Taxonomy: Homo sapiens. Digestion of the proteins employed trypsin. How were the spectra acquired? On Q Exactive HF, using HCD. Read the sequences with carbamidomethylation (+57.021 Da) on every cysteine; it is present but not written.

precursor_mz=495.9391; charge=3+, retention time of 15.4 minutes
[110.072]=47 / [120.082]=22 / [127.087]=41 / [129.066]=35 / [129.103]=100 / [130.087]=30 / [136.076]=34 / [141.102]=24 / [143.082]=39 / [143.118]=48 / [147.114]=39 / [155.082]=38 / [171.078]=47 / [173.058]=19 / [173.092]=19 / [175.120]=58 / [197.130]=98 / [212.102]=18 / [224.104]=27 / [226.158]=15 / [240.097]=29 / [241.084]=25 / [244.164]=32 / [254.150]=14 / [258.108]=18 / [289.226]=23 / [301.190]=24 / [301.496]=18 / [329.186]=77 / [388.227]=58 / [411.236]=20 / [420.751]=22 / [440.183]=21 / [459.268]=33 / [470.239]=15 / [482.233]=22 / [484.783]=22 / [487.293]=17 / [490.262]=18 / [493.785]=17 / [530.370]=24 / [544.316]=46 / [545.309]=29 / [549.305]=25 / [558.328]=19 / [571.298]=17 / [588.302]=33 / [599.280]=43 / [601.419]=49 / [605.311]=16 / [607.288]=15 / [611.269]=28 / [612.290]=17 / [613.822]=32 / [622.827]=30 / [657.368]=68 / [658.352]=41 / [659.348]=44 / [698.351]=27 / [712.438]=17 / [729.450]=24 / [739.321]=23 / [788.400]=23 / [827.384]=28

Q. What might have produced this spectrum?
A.
1. QLEEEQQALQK(+14.02)K (prob. 90%)

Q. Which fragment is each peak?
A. y1 147.11, y2 289.23, y4 530.37, y6 729.45, y8^2 493.79, y10^2 622.83, y1-H2O 129.10, y1-NH3 130.09, y6-NH3 712.44, y7-NH3^2 420.75, y8-H2O^2 484.78, y9-H2O^2 549.31, y10-H2O^2 613.82, b4-H2O 482.23, b5-H2O 611.27, b6-H2O 739.32, parent-NH3^3 490.26

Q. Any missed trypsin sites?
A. No, none.

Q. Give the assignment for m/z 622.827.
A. The signal at m/z 622.827 is annotated y10^2: the last 10 residues (EEEQQALQKK), charge 2+.

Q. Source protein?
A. Tropomyosin beta chain (TPM2, P07951), residues 38 to 49.

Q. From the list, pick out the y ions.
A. y1, y2, y4, y6, y8 and y10.